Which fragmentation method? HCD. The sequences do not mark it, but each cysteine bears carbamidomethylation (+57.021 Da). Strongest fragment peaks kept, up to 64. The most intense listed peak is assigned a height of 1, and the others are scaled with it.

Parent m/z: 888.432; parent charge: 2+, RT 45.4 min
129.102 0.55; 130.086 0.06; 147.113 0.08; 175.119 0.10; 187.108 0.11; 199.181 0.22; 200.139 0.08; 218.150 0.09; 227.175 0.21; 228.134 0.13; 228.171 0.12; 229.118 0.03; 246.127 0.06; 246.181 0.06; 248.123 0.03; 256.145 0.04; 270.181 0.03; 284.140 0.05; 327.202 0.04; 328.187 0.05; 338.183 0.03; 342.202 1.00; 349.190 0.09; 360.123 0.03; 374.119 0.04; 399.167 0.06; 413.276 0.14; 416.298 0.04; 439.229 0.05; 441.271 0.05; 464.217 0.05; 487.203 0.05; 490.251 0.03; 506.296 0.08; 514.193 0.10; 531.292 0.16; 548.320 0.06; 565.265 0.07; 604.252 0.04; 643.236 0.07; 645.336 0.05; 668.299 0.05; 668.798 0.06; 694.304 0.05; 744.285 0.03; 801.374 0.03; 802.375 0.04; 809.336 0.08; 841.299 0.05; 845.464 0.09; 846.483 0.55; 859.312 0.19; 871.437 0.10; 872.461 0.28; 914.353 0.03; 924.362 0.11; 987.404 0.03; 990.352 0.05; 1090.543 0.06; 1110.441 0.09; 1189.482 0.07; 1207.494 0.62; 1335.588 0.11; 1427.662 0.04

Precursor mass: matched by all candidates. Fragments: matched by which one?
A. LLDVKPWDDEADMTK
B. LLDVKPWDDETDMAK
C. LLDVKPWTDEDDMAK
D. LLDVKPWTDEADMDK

LLDVKPWDDETDMAK, choice B.

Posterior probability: 99%
Peak assignments: {"129.102": "y1-H2O", "130.086": "y1-NH3", "147.113": "y1", "199.181": "a2", "200.139": "y2-H2O", "218.150": "y2", "227.175": "b2", "228.171": "int(VK)", "229.118": "int(LD)", "256.145": "int(PW-CO)", "284.140": "int(PW)", "328.187": "int(LDV)", "342.202": "b3", "349.190": "y3", "399.167": "int(PWD)", "413.276": "a4", "441.271": "b4", "464.217": "y4", "514.193": "int(PWDD)", "565.265": "y5", "604.252": "y10 2+", "643.236": "int(PWDDE)", "668.299": "y11 2+", "668.798": "y11 2+ isotope", "694.304": "y6", "744.285": "int(PWDDET)", "809.336": "y7", "924.362": "y8", "1110.441": "y9", "1189.482": "y10-H2O", "1207.494": "y10", "1335.588": "y11", "1427.662": "b12"}